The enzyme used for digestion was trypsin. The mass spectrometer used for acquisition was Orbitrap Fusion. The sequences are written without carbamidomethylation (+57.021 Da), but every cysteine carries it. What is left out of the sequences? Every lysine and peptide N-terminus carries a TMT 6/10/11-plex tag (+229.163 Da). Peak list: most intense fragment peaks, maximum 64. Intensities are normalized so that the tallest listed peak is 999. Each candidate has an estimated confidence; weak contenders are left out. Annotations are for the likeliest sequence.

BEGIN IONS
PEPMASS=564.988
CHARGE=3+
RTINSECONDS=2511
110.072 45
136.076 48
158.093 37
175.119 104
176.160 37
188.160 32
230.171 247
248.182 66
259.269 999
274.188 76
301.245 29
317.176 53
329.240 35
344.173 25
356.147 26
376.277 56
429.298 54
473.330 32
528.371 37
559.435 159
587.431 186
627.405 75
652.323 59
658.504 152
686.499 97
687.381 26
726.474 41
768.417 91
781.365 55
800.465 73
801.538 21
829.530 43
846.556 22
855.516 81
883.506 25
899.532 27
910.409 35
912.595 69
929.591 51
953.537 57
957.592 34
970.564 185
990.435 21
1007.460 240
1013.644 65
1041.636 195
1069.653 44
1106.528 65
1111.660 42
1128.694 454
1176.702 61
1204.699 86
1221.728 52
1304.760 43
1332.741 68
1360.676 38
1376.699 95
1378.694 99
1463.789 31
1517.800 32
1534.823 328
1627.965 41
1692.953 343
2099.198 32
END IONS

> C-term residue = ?
Arginine (R).

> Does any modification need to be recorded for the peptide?
None to report.

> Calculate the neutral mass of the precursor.
It is 1691.942 Da, since (m/z − 1.00728) × 3 gives that value.

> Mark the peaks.
136.076 = Y immonium; 158.093 = y1-NH3; 175.119 = y1; 230.171 = cleaved tag; 344.173 = y2-NH3; 356.147 = internal-PEE; 559.435 = a1; 587.431 = b1; 652.323 = y4; 658.504 = a2; 686.499 = b2; 781.365 = y5; 910.409 = y6; 912.595 = b4; 990.435 = y7-NH3; 1007.460 = y7; 1013.644 = a5; 1041.636 = b5; 1106.528 = y8; 1176.702 = a6; 1204.699 = b6; 1692.953 = precursor

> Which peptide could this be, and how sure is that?
KVPEEYQWR - confident
Further peaks fit a co-eluting peptide: VIGQVEVR (2+), giving 274.188 = y2; 627.405 = b4; 687.381 = y6; 726.474 = b5; 800.465 = y7; 855.516 = b6